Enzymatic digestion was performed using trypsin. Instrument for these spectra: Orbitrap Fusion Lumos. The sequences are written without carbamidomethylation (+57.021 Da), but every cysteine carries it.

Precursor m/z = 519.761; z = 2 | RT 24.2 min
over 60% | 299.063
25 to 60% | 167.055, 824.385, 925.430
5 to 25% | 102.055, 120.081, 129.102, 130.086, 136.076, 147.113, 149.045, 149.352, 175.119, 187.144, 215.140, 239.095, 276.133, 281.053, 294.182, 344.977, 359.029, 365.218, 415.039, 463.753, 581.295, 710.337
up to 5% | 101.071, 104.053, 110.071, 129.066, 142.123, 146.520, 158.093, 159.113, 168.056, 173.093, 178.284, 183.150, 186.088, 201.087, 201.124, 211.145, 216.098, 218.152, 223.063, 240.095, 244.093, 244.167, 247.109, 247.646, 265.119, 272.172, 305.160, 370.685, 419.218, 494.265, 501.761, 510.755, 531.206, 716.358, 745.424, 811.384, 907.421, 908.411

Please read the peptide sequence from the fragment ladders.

Precursor at m/z 519.761 and 2+, hence neutral mass 1037.507 Da.

y series, read from the C-terminus, beginning at water plus a proton (19.018):
y1 147.113: +128.095 = K
y2 294.182: +147.069 = F
y3 365.218: +71.036 = A
y4 494.265: +129.047 = E
y5 581.295: +87.030 = S
y6 710.337: +129.042 = E
y7 824.385: +114.048 = N
y8 925.430: +101.045 = T
How far from the last y ion to MH+? 113.08 = L/I

The matching peptide is ITNESEAFK; 1037.503 Da is its calculated mass. The masses do not tell L from I, so that choice is not read from the ladders.

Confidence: very strong
Annotated peaks: y1+ = 147.11 | y2+ = 294.18 | y3+ = 365.22 | y4+ = 494.27 | y5+ = 581.30 | y6+ = 710.34 | y7+ = 824.39 | y8+ = 925.43 | b2+ = 215.14 | y1-H2O+ = 129.10 | y1-NH3+ = 130.09 | y8-H2O+ = 907.42 | y8-NH3+ = 908.41 | a2+ = 187.14 | prec-H2O++ = 510.76 | Imm-E = 102.06 | Imm-F = 120.08